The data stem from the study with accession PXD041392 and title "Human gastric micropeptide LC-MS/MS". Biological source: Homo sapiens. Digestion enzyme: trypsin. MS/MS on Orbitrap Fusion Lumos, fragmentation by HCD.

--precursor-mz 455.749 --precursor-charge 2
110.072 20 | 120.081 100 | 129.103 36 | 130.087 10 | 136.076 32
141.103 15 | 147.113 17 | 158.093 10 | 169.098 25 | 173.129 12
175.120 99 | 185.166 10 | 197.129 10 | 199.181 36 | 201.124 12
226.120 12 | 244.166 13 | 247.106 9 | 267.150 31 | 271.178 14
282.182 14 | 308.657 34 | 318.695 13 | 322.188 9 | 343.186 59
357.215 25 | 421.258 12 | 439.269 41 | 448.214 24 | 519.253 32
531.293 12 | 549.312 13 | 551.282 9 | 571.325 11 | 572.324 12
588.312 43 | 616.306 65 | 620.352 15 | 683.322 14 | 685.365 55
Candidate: KVEHNQR
Probability: 80%
Could also be: something unlisted (prob. 20%)
Explained peaks: 175.120 = y1 +R, 683.322 = y5, 357.215 = b3 +KVE, 158.093 = y1-NH3, 110.072 = immonium H